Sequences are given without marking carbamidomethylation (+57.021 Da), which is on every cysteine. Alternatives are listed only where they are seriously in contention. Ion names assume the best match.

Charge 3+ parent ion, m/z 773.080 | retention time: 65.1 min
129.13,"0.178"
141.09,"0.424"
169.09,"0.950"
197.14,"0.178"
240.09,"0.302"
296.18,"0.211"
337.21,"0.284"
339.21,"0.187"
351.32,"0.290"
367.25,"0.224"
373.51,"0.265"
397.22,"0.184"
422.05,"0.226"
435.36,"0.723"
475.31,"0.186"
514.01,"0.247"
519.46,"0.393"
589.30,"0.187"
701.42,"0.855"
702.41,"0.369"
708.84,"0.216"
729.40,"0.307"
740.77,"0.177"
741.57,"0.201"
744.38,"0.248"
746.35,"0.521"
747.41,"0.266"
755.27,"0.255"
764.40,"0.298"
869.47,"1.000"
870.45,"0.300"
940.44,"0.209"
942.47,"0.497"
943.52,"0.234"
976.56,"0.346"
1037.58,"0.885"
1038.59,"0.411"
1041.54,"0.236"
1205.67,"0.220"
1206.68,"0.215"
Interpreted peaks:
y1-H2O 129.13
y6++ 351.32
y8++ 435.36
y4 475.31
y10++ 519.46
y6 701.42
y6 isotope 702.41
b7 746.35
b7 isotope 747.41
b16-H2O++ 764.40
y8 869.47
y8 isotope 870.45
y9 940.44
b9 942.47
b9 isotope 943.52
y10 1037.58
y10 isotope 1038.59
b10 1041.54
y12 1205.67
Top candidate: FGQQE[Methyl]AAPVVAPAPAPAPEVQTK
Confidence in the match: 0.35
Precursor neutral mass: 2316.218 Da

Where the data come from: Source species: Salmonella phage SPN3US. The peptides come from proteins digested with trypsin. Mass spectrometer: Orbitrap Fusion Lumos. Expect fragment mass errors of up to 0.5 m/z.